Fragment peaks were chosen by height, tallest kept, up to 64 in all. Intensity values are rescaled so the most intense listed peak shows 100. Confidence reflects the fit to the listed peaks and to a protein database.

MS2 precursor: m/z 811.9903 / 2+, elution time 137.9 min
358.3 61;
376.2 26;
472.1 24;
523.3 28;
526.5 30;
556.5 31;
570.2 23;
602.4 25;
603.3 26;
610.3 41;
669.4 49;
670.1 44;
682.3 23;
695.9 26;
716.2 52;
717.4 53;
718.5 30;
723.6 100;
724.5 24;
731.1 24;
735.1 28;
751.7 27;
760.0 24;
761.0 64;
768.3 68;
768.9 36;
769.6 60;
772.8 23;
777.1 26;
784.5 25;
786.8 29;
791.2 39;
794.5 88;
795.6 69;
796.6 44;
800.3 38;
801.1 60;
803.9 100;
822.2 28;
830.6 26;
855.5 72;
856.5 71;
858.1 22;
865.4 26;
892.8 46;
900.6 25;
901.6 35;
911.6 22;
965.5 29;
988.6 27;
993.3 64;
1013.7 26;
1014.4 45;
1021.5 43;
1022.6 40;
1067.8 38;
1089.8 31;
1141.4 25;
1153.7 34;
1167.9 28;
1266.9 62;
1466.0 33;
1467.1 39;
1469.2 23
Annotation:
ion	m/z
y1	376.2
y2	523.3
y3	610.3
y4	723.6
y5	794.5
y7	1021.5
b1	358.3
b3	602.4
b4	716.2
b6	900.6
b7	1013.7
y4+i	724.5
Top candidate: [TMT6plex]-QLMNIALSFK[TMT6plex] (prob. 0.99)
Intensity explained: 21% | Source protein: Syntaxin of plants SYP7 (PAPYR_77, A0ABQ8UWP0) | Protein positions: 257-266 | Precursor neutral mass: 1621.966 Da | Peptide ends: one end was not made by the enzyme

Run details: The sample under study is from Paratrimastix pyriformis. Recorded for this sample: material: cells; tmt channels: differential centrifugation subcellular fractions (LOPIT). Cleavage enzyme: trypsin. MS instrument: Orbitrap Fusion | fragmentation: CID. Fragment masses are of low resolution, good to about 0.5 m/z.